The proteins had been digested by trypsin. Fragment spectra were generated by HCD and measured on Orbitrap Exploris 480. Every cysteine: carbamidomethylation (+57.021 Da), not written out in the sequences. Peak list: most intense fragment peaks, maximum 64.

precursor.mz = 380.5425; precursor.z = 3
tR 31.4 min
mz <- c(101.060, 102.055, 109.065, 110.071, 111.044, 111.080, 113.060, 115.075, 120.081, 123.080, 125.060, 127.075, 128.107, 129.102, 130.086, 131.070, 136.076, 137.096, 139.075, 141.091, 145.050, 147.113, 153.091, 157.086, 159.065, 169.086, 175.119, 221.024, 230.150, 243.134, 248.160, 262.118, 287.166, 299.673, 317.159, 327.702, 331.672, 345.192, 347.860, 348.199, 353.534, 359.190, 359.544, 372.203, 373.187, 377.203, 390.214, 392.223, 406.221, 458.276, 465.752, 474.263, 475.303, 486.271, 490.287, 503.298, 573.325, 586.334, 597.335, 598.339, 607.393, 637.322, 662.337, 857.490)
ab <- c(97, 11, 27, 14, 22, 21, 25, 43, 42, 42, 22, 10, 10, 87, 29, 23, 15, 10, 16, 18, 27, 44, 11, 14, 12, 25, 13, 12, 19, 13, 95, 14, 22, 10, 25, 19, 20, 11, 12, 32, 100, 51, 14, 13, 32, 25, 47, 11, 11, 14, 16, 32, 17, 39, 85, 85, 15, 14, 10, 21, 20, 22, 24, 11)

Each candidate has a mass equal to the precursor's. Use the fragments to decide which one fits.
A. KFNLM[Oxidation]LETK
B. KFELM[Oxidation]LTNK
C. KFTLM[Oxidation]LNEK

The answer is A. Matched ions (b and y): 7 for A, 1 for B and 1 for C.

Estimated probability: 99%
Ion assignments:
y2: 248.160
y1-H2O: 129.102
b4: 503.298
y4: 490.287
y3-H2O: 359.190
b3: 390.214
y1: 147.113
Imm-F: 120.081
b4-NH3: 486.271
b3-NH3: 373.187
y1-NH3: 130.086
y3: 377.203
b5-NH3^2: 317.159
y5: 637.322
y2-H2O: 230.150
a4: 475.303
y5-CH4SO: 573.325
b5-CH4SO: 586.334
b3-H2O: 372.203
Imm-E: 102.055